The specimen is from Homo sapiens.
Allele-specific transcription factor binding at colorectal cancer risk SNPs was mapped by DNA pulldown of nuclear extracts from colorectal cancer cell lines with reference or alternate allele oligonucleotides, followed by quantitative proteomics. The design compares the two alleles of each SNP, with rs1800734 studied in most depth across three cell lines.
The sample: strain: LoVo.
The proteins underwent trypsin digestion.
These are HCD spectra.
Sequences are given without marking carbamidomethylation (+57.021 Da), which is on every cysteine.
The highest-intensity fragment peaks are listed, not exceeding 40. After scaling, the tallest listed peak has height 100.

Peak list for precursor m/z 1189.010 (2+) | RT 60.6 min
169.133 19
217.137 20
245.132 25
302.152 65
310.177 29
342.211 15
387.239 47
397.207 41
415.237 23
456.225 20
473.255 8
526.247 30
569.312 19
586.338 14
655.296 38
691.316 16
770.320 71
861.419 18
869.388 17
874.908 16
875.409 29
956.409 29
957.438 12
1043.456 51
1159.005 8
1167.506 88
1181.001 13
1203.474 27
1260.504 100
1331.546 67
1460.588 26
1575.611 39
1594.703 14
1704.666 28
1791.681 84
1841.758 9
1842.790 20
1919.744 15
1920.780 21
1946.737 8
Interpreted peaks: 217.137 = a(2), 245.132 = b(2), 302.152 = b(3), 310.177 = y(2), 342.211 = int GIK[Carbamyl], 387.239 = a(4), 397.207 = y(3), 415.237 = b(4), 473.255 = int MGIK[Carbamyl], 526.247 = y(4), 569.312 = b(5)-NH3, 586.338 = b(5), 655.296 = y(5), 770.320 = y(6), 869.388 = y(7), 956.409 = y(8), 1043.456 = y(9), 1203.474 = y(10), 1260.504 = y(11), 1331.546 = y(12), 1460.588 = y(13), 1575.611 = y(14), 1704.666 = y(15), 1791.681 = y(16)
Candidate peptides: {"LMGIK[Carbamyl]SEDEAGCSSVDEESYK": "99%"}
Calculated monoisotopic mass: 2376.0097 Da
Intensity explained: 74%
Observed mass: 2376.005 Da
Residues whose order the peaks leave open: L1-M2, Y20-K21